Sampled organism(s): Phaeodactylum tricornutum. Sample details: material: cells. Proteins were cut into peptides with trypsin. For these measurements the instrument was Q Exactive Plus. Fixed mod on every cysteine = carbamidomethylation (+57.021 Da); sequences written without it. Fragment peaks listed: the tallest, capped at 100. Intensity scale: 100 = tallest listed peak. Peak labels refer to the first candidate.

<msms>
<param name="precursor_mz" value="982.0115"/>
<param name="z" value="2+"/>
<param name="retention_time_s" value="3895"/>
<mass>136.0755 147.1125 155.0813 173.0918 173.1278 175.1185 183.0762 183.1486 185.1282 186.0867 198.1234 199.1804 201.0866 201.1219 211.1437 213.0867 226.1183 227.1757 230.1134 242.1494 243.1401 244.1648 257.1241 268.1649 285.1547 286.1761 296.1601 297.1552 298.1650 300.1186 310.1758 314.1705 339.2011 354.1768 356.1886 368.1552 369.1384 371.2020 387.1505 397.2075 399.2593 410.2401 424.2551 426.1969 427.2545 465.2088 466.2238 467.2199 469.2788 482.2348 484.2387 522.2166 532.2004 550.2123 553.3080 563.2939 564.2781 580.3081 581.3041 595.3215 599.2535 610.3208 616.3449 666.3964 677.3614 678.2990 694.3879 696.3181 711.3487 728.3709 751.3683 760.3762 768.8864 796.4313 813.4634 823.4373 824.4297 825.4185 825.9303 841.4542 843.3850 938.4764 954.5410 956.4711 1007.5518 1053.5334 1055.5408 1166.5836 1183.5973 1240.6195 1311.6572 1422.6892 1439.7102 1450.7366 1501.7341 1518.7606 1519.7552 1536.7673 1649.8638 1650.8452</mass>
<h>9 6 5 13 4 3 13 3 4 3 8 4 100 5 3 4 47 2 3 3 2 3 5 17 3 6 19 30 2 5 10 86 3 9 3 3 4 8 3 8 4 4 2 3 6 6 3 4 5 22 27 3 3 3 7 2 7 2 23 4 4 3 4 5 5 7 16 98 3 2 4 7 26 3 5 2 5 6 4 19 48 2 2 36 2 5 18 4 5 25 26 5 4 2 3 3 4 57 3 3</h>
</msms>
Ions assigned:
  136.0755 immonium Y
  147.1125 y1
  173.0918 a2
  183.0762 b2-H2O
  183.1486 internal LP-CO
  185.1282 internal AI
  186.0867 internal GQ
  198.1234 internal PQ-CO
  199.1804 internal IL-CO
  201.0866 b2
  211.1437 internal LP
  213.0867 internal PD
  226.1183 internal PQ
  227.1757 internal IL
  257.1241 internal QAG
  285.1547 internal GQV
  286.1761 a3
  296.1601 b3-H2O
  297.1552 internal PQA
  300.1186 internal PDS
  310.1758 y2
  314.1705 b3
  339.2011 internal LPQ
  354.1768 internal PQAG
  387.1505 internal PDSS
  397.2075 y3
  399.2593 a4
  410.2401 internal LPQA
  427.2545 b4
  466.2238 y4-H2O
  482.2348 internal PQAGQ
  484.2387 y4
  550.2123 internal PDSSY
  581.3041 internal PQAGQV
  696.3181 y6
  711.3487 y13-H2O 2+
  760.3762 y14-NH3 2+
  768.8864 y14 2+
  843.3850 y7
  956.4711 y8
  1007.5518 b10
  1055.5408 y9
  1183.5973 y10
  1240.6195 y11
  1311.6572 y12
  1422.6892 y13-NH3
  1439.7102 y13
  1518.7606 y14-H2O
  1519.7552 y14-H2O iso1
  1536.7673 y14
  1649.8638 y15
Proposed peptide: EAILPQAGQVLFPDSSYK (99%)
Mods: none | Elemental formula: C90H139N21O28 | Calculated monoisotopic mass: 1962.0098 Da | Share of listed intensity explained: 79% | Backbone bonds with an ion: 15 of 17 | Protein: Acetyl-coa carboxylase (ACC1, B7G7S4) | Neutral mass: 1962.008 Da | Residues whose order the peaks leave open: E1-A2, P13-D14